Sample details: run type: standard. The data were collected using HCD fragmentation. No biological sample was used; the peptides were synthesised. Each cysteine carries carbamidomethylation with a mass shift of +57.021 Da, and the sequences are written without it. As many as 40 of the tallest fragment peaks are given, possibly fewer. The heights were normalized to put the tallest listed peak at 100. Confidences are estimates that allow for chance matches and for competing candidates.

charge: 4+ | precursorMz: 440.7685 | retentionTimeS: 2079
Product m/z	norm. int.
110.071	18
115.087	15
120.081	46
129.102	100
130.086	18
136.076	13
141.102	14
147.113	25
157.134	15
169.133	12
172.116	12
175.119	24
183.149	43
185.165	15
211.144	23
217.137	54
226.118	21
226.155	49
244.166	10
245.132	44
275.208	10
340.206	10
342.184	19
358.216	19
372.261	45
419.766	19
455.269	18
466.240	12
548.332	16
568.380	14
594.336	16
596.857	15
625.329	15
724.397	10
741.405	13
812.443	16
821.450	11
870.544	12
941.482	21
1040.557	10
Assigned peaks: 147.113 (y1) | 275.208 (y2) | 372.261 (y3) | 568.380 (y5) | 870.544 (y8) | 548.332 (y10++) | 596.857 (y11++) | 245.132 (b2) | 358.216 (b3) | 455.269 (b4) | 129.102 (y1-H2O) | 130.086 (y1-NH3) | 340.206 (b3-H2O) | 217.137 (a2) | 625.329 (int. PPQSSK)
What it could be:
1. MLLPLPPQSSKPVPKK [99%]
Formula: C82H142N20O20S; Intensity explained: 46%; Bond coverage: 10 of 15; Measured neutral mass: 1759.045 Da; Order not shown by the fragments: M1-L2, P7-Q8, S9-K11, P12-V13